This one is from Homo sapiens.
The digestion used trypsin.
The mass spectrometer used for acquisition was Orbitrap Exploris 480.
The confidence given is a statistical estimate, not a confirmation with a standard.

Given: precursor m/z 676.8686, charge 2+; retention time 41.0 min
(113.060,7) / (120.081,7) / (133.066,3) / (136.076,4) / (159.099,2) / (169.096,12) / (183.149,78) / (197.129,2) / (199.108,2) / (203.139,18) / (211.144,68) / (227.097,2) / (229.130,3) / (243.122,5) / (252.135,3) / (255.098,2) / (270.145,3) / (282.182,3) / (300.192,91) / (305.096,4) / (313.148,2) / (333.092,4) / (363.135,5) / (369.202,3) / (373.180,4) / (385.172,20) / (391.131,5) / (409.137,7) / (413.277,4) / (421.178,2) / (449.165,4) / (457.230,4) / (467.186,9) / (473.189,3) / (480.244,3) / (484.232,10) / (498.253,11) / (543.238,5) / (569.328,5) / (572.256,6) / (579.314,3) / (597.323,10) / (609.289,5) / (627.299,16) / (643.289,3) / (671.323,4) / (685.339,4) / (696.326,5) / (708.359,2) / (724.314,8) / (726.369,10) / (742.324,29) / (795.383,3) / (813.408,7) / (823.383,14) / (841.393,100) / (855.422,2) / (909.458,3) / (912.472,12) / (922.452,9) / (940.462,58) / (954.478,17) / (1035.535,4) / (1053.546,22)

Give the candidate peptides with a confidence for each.
VPTADLEDVLPLA
Certainty: confident, 99%

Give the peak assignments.
183.149  internal LP-CO
197.129  b2
199.108  internal PT
203.139  y2
211.144  internal LP
252.135  internal PTA-H2O
270.145  internal PTA
282.182  y3-H2O
300.192  y3
385.172  internal PTAD
413.277  y4
457.230  internal LEDV
473.189  internal DLED
498.253  internal PTADL
569.328  a6
579.314  b6-H2O
597.323  b6
627.299  internal PTADLE
708.359  b7-H2O
726.369  b7
823.383  b8-H2O
841.393  b8
912.472  a9
922.452  b9-H2O
940.462  b9
1035.535  b10-H2O
1053.546  b10

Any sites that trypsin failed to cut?
No missed cleavages.

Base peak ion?
The ion observed at m/z 841.393 is b8. It represents the first 8 residues (VPTADLED), charge 1+.

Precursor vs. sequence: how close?
By calculation the m/z is 676.8690, which means an error of -0.6 ppm.